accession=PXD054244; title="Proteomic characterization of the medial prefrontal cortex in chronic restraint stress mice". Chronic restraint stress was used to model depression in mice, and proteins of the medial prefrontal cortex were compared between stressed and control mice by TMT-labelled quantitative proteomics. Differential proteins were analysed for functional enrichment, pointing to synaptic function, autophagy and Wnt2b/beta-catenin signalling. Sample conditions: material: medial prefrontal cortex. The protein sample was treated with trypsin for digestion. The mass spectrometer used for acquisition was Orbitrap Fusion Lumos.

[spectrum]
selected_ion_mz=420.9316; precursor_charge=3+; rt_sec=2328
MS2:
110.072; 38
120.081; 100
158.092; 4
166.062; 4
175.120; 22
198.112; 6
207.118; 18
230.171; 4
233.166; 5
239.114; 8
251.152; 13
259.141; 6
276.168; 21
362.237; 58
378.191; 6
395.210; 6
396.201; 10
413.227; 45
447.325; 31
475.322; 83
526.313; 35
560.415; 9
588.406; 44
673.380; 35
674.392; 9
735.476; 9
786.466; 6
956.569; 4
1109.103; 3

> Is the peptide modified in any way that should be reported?
Yes, the peptide has a TMTpro tag on the N-terminus.

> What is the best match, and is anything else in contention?
[+304.2071]-GLLFLHTR
Estimated confidence: very strong, 99%
Alternatives: nothing close

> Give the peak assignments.
175.120 y(1) +R, 276.168 y(2) +T, 413.227 y(3) +H, 207.118 y(3)(2+), 526.313 y(4) +L, 673.380 y(5) +F, 786.466 y(6) +L, 362.237 b(1) +[+304.2071]-G, 475.322 b(2) +L, 588.406 b(3) +L, 735.476 b(4) +F, 158.092 y(1)-17, 259.141 y(2)-17, 396.201 y(3)-17, 198.112 y(3)-18(2+), 447.325 a(2), 560.415 a(3), 239.114 int. HT, 251.152 int. LH, 110.072 Imm-H, 120.081 Imm-F

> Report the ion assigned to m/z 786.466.
Peak m/z 786.466 -> y(6): the last 6 residues (LFLHTR), charge 1+.

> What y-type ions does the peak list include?
y1, y2, y3, y4, y5 and y6.